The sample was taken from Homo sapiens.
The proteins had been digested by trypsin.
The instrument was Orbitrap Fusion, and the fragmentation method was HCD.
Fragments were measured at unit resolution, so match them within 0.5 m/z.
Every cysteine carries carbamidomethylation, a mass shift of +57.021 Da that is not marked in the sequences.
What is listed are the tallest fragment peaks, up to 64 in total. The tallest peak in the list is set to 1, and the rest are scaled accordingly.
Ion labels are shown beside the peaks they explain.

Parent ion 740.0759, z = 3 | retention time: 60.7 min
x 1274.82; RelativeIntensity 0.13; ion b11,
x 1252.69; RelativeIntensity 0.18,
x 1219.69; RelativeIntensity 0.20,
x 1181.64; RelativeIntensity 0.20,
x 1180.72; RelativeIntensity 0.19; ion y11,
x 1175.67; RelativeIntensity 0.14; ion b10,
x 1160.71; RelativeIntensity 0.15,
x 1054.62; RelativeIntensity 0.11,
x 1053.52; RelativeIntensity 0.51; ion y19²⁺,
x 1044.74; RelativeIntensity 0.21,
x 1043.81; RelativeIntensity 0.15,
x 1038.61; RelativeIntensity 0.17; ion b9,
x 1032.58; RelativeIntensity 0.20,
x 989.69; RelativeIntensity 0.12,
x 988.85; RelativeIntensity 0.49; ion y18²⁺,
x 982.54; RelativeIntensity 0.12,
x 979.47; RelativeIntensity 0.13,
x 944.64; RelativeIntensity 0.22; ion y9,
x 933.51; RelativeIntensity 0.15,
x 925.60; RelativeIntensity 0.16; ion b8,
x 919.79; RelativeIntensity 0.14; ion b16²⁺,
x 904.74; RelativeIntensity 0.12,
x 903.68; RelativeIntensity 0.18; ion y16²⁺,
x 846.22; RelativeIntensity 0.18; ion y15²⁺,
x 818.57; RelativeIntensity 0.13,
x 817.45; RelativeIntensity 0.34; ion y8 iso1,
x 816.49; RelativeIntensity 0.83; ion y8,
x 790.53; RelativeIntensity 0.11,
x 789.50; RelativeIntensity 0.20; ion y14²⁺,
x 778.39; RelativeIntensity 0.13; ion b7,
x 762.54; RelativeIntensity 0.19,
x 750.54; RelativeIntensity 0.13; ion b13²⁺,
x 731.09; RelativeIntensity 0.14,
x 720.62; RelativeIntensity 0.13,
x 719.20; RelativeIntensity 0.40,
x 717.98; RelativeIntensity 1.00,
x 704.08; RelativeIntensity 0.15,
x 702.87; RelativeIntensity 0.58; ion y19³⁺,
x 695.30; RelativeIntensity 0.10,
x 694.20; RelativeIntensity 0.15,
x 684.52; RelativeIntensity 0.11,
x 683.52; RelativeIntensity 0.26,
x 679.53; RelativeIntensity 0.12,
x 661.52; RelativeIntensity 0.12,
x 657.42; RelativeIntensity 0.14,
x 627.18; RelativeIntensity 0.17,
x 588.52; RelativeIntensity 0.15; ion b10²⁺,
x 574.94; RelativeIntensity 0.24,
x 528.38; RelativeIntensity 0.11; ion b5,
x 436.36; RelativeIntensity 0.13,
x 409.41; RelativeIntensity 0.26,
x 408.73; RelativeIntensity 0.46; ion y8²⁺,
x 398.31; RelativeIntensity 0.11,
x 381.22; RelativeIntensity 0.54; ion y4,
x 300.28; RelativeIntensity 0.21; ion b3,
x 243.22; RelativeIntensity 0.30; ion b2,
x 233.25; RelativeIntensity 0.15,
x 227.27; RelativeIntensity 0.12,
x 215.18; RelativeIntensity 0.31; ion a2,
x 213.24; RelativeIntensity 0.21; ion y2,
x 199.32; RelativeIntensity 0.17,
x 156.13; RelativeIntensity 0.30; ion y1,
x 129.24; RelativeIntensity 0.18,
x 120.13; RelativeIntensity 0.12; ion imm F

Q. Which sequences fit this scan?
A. IEGLDIHFIHVKPPQLPAGH (confidence 99%)

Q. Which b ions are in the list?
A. b2, b3, b5, b7, b8, b9, b10, b11, b13 and b16.

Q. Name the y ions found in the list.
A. y1, y2, y4, y8, y9, y11, y14, y15, y16, y18 and y19.

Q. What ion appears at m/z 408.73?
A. Ion: y8²⁺. m/z: 408.73. Corresponds to the last 8 residues (PPQLPAGH), charge 2+.

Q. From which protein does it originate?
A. Epoxide hydrolase 1 (EPHX1, P07099), residues 120 to 139.